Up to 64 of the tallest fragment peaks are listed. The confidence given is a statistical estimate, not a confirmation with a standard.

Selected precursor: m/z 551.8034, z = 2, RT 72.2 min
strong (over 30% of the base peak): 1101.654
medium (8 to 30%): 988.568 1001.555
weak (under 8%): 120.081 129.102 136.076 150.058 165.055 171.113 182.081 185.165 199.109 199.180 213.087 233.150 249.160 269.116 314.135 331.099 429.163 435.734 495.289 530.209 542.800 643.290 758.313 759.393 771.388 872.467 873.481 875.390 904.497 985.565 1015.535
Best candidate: TPDTDIKVTL [90%]
Mods: none
Cleavages seen: 7 of 9
Source protein: Nck-associated protein 1-like (NCKAP1L, P55160)
Location: 948-957
Precursor neutral mass: 1101.592 Da
Interpreted peaks: y9 = 1001.555, y2 = 233.150, b6 = 643.290, y8 = 904.497, a2 = 171.113, p-H2O++ = 542.800, b5 = 530.209, b2 = 199.109, b8++ = 435.734, b7 = 771.388, b3 = 314.135

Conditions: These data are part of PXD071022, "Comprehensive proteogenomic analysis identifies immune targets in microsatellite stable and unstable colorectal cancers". Source species: Homo sapiens. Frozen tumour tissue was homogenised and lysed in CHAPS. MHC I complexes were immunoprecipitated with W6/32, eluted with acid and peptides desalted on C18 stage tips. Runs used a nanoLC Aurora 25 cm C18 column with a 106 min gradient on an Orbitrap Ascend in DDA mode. Experimental condition: material: primary tumor tissue (rectum); clinical group: rectum adenocarcinoma; extract: HLA class I peptides (W6/32 immunoprecipitation). The spectra come from peptides that were not subjected to protease digestion. Spectra were acquired on Orbitrap Ascend.